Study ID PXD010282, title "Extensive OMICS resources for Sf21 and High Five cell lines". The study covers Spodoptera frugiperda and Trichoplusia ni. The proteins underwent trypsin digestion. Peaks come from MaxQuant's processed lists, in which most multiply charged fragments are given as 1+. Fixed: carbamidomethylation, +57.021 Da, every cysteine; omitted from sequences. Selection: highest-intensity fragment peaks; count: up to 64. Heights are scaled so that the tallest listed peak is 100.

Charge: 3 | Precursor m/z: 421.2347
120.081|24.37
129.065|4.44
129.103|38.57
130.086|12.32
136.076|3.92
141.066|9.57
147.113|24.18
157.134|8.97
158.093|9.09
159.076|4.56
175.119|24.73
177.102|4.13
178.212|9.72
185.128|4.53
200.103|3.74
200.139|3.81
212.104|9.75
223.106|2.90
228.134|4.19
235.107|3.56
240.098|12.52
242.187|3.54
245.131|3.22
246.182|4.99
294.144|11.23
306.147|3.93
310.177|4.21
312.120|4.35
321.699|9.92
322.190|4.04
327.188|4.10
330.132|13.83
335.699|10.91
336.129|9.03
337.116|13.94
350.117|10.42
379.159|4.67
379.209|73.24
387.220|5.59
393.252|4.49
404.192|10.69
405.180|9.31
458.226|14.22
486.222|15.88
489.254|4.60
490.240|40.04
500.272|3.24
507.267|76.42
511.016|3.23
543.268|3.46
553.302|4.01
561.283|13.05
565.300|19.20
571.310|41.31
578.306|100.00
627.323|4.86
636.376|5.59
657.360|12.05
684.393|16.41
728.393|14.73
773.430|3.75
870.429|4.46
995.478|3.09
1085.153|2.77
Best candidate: LKEEAIAQGFR [99%]
Molecular formula: C56H92N16O17
Share of listed intensity explained: 59%
Bonds covered: 8 of 10
Neutral mass: 1260.682 Da
Labelled peaks: 120.08 = Imm-F; 157.13 = internal-AI-CO; 158.09 = y(1)-NH3; 175.12 = y(1); 185.13 = internal-AI; 200.10 = internal-AQ; 242.19 = b(2); 312.12 = internal-EEA-H2O; 322.19 = y(2); 330.13 = internal-EEA; 379.21 = y(3); 404.19 = internal-AQGF; 458.23 = internal-KEEA; 489.25 = y(4)-H2O; 490.24 = y(4)-NH3; 500.27 = b(4); 507.27 = y(4); 553.30 = b(5)-H2O; 561.28 = y(5)-NH3; 571.31 = b(5); 578.31 = y(5); 684.39 = b(6)